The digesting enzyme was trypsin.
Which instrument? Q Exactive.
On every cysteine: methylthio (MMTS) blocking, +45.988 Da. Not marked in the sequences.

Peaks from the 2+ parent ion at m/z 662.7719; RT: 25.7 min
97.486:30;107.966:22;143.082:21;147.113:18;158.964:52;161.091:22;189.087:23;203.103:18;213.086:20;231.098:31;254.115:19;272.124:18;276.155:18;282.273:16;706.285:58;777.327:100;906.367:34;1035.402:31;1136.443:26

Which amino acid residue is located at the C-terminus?
Lysine (K).

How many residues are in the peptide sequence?
Length: 12 residues.

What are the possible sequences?
TSTEEAADEDEK, very high, 99%

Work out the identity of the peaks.
| m/z | ion |
|---|---|
| 147.113 | y1 |
| 276.155 | y2 |
| 706.285 | y6 |
| 777.327 | y7 |
| 906.367 | y8 |
| 1035.402 | y9 |
| 1136.443 | y10 |
| 189.087 | b2 |
| 272.124 | b3-H2O |
| 161.091 | a2 |
| 143.082 | int AA |
| 203.103 | int TE-CO |
| 213.086 | int TE-H2O |
| 231.098 | int TE |

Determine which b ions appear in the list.
b2.

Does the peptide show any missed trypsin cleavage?
Count: 0.

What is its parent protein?
Acetolactate synthase small subunit, mitochondrial (ILV6, P25605), residues 285 to 296.